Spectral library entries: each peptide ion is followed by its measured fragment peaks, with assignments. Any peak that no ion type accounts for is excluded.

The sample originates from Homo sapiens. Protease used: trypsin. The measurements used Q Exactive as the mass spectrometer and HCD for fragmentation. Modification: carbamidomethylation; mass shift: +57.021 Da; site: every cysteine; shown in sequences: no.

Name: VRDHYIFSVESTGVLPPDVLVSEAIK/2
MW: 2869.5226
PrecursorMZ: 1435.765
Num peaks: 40
120.081 12 immonium F
129.102 7 y1-H2O
130.086 6 y1-NH3
147.112 21 y1
213.086 7 int PD
239.149 5 b2-NH3
256.176 6 b2
260.196 17 y2
288.118 16 int SEA
310.140 31 int PPD
312.153 16 int PDV
331.233 22 y3
371.202 27 b3
409.207 43 int PPDV
460.275 15 y4
522.290 53 int PPDVL
547.308 57 y5
621.360 40 int PPDVLV
646.375 21 y6
737.356 12 b13-H2O²⁺
759.453 19 y7
784.403 14 b6
795.891 19 b14²⁺
852.441 13 b15²⁺
858.537 21 y8
931.473 13 b7
1018.507 6 b8
1056.526 12 b19²⁺
1070.598 6 y10
1113.083 11 b20²⁺
1117.578 5 b9
1162.613 7 b21²⁺
1167.659 96 y11
1280.730 19 y12
1361.794 79 y13-H2O
1362.777 47 y13-NH3
1427.244 11 precursor-NH3²⁺
1590.760 17 b14
1703.874 100 b15
2012.969 5 b18
ID confidence: confident